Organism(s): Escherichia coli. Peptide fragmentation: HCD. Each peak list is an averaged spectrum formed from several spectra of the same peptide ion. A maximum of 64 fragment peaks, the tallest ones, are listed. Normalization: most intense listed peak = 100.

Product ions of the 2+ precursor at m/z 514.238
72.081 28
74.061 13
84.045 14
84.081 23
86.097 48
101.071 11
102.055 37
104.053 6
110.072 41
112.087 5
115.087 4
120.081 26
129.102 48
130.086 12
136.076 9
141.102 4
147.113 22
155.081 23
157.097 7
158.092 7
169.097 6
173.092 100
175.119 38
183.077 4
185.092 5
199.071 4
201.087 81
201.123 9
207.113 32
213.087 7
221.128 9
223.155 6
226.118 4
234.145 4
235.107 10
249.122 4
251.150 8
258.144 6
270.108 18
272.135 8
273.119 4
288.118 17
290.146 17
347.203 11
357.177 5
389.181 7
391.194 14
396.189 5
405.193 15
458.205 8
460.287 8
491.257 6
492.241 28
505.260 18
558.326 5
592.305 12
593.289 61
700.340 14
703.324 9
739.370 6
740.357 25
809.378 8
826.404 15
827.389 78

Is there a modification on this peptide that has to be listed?
Yes. Reportable: deamidation on N8.

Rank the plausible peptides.
AESFTTTN[Deamidated]R
Confidence in the match: very strong
Could also be: nothing close

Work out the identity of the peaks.
a2+ 173.09
b2+ 201.09
y7+ 827.39
y5+ 593.29
y1+ 175.12
Imm-E 102.06
int(SF-CO) 207.11
y4+ 492.24
Imm-F 120.08
y6+ 740.36
b3-H2O+ 270.11
b3+ 288.12
y2+ 290.15
y7-H2O++ 405.19
Imm-E-H2O 84.05
y3+ 391.19
Imm-T 74.06
int(SF) 235.11
int(FT-CO) 221.13
y7-H2O+ 809.38
y2-H2O+ 272.14
y1-NH3+ 158.09
Imm-R-NH3 112.09
b2-H2O+ 183.08
int(FT) 249.12
y2-NH3+ 273.12

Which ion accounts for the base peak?
It is a2+ at m/z 173.092: the first 2 residues (AE), charge 1+, minus CO.

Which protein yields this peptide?
Macrodomain Ori protein (maoP, P0ADN2), residues 2 to 10.

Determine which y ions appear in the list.
y1, y2, y3, y4, y5, y6 and y7.